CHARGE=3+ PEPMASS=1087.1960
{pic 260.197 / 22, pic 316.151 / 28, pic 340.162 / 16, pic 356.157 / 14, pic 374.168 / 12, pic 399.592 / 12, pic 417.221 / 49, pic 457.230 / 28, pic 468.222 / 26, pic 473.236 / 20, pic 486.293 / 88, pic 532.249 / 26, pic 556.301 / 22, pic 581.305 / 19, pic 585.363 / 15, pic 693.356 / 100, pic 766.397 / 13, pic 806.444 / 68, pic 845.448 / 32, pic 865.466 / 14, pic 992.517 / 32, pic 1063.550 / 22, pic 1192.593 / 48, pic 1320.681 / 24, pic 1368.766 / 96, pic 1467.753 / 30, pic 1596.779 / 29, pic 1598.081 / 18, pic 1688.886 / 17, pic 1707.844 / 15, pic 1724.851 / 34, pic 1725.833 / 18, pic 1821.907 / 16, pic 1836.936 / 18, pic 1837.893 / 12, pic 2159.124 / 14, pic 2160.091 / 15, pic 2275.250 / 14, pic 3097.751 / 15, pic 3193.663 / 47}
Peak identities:
- y3, 417.221
- y10, 1192.593
- y14, 1724.851
- y8, 992.517
- y7, 845.448
- y12, 1467.753
- y13, 1596.779
- y4, 532.249
- PQNQ internal, 468.222
- y11, 1320.681
- y9, 1063.550
- b5, 473.236
- PQNQI internal, 581.305
- PQN internal, 340.162
- y14-NH3, 1707.844
- b4-H2O, 356.157
- b4, 374.168
Best candidate: ATSNVFGMFPQNQIQEFKEAFSLIDQNR (confidence 90%)
Modified residues: none; Molecular formula: C145H219N39O45S; Matched intensity: 39%

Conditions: Taxon: Schistosoma mansoni. Experimental condition: material: esophageal fragment; time: adult, 45 days after mouse infection. Proteins were proteolysed with trypsin.